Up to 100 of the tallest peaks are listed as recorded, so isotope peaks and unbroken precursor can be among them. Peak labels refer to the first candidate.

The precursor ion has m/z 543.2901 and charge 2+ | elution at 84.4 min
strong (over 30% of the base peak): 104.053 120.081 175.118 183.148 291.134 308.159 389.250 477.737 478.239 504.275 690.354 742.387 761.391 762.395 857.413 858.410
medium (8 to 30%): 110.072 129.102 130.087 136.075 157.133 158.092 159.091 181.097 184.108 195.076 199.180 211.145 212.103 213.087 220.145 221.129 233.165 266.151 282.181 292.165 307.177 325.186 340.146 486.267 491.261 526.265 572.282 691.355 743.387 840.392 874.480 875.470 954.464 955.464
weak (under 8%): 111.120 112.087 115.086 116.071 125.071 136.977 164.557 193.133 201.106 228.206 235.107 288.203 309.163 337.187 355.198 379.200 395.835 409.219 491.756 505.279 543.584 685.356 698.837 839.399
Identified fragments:
175.118 y1
288.203 y2
389.250 y3
504.275 y4
690.354 y5
761.391 y6
874.480 y7
486.267 y8++
212.103 b2
325.186 b3
158.092 y1-NH3
195.076 b2-NH3
307.177 b3-H2O
308.159 b3-NH3
379.200 b4-NH3
184.108 a2
183.148 internal PL-CO
211.145 internal PL
282.181 internal PLA
112.087 imm. R-NH3
159.091 imm. W
309.163 b3-NH3 M+1
505.279 y4 M+1
691.355 y5 M+1
762.395 y6 M+1
Proposed peptide: NPLAWDTIR
Match confidence: very strong
Molecular formula: C49H76N14O14 | Calculated mass: 1084.5665 Da | Mass error: -0.8 ppm | Matched intensity: 46% | Bond coverage: 8 of 8 | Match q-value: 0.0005 | Observed mass: 1084.566 Da | Stretches of unproven order: none

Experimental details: The digest was prepared with trypsin. Instrument: Q Exactive (fragmentation by HCD).